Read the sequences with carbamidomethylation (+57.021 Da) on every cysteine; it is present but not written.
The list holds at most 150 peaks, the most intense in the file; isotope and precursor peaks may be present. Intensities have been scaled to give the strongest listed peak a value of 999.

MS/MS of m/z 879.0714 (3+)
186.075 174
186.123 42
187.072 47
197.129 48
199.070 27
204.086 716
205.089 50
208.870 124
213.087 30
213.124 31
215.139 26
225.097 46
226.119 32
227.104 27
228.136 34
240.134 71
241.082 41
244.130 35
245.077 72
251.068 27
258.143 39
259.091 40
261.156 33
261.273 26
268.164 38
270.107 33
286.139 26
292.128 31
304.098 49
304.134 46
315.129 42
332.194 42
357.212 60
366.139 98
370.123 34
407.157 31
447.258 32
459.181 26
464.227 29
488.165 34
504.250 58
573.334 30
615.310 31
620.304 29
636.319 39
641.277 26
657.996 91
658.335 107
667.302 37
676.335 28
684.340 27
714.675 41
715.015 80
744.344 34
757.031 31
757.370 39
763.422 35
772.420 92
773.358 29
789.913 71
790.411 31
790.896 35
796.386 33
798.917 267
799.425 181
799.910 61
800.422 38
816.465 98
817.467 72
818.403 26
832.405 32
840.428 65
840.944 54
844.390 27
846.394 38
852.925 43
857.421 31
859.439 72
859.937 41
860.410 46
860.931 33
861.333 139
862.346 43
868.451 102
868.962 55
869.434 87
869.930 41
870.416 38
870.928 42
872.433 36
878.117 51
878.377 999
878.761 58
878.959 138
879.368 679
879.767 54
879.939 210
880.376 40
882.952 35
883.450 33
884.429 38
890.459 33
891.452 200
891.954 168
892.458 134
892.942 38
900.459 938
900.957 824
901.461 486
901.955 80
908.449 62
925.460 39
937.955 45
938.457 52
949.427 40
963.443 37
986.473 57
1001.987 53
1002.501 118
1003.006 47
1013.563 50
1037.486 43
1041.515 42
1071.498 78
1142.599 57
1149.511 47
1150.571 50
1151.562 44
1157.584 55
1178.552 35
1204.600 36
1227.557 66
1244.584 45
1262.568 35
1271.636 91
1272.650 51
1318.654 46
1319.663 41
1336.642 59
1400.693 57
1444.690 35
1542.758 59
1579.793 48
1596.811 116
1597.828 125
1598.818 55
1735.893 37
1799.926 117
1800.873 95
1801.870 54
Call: EKVM(ox)YQIELSVNK, glycosylated (about 1038 Da of glycan, composition uncertain), probability 90%
Ions assigned:
  186.08 oxonium HexNAc-H2O
  204.09 oxonium HexNAc
  205.09 oxonium HexNAc 13C
  240.13 b2-H2O
  244.13 y2-NH3
  258.14 b2
  261.16 y2
  292.13 internal-YQ
  357.21 b3
  366.14 oxonium HexHexNAc
  447.26 y4
  504.25 b4
  667.30 b5
  798.92 Y0^2
  799.43 Y0^2 13C
  890.46 b7-H2O
  900.46 Y1^2
  900.96 Y1^2 13C
  901.46 Y1^2 13C2
  901.96 Y1^2 13C3
  908.45 b7
  1001.99 Y2^2
  1037.49 b8
  1150.57 b9
  1318.65 b11-H2O
  1319.66 b11-H2O 13C
  1596.81 Y0
  1597.83 Y0 13C
  1598.82 Y0 13C2
  1799.93 Y1

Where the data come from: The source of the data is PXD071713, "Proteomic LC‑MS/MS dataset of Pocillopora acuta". Sample from Pocillopora acuta. Recorded for this sample: material: whole larvae (pool of 10); time: stage 4 settler. Peptides were generated by digestion with trypsin. Mass spectrometer Q Exactive HF, fragmentation HCD.